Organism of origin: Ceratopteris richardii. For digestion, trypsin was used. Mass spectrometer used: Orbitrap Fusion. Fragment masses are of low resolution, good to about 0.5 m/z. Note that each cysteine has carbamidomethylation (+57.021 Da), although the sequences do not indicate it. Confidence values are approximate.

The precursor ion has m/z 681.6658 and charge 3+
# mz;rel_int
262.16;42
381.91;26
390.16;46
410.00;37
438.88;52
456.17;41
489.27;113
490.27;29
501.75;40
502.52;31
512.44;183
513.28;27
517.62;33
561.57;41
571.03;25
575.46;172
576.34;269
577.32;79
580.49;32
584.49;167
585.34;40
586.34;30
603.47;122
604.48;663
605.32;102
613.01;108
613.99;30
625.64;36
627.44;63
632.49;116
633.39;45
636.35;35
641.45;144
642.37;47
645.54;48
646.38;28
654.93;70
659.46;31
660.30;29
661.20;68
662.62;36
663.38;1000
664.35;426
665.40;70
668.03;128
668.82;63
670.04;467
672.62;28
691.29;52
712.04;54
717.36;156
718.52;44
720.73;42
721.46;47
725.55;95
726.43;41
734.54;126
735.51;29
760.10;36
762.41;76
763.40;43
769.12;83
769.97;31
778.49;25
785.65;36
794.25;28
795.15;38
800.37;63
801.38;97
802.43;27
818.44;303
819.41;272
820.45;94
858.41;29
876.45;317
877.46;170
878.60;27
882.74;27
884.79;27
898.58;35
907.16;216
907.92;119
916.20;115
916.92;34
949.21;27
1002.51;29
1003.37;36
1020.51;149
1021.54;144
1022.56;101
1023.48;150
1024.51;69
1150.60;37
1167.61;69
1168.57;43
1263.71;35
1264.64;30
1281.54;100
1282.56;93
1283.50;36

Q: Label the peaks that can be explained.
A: 262.16 -> y2 | 390.16 -> y3 | 489.27 -> y4 | 576.34 -> y5 | 663.38 -> y6 | 762.41 -> y7 | 819.41 -> y8 | 876.45 -> y9 | 438.88 -> y9++ | 1023.48 -> y10 | 512.44 -> y10++ | 916.20 -> y16++ | 456.17 -> b4 | 603.47 -> b5 | 717.36 -> b6 | 818.44 -> b7 | 1020.51 -> b8 | 1167.61 -> b9 | 584.49 -> b9++ | 613.01 -> b10++ | 1281.54 -> b11 | 641.45 -> b11++ | 734.54 -> b13++ | 907.16 -> y16-H2O++ | 800.37 -> b7-H2O | 1002.51 -> b8-H2O | 575.46 -> b9-H2O++ | 632.49 -> b11-H2O++ | 725.55 -> b13-H2O++ | 769.12 -> b14-H2O++ | 801.38 -> b7-NH3 or y8-H2O | 490.27 -> y4 isotope | 577.32 -> y5 isotope | 664.35 -> y6 isotope | 718.52 -> b6 isotope | 763.40 -> y7 isotope | 820.45 -> y8 isotope | 877.46 -> y9 isotope | 1024.51 -> y10 isotope | 1168.57 -> b9 isotope | 1282.56 -> b11 isotope

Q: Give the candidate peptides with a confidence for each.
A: VIDQFNTW(+15.99)FGGVSSVQDK [90%]

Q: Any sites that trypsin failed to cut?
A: The peptide contains none.

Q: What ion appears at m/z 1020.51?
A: m/z 1020.51 is due to b8, that is, the first 8 residues (VIDQFNTW), charge 1+.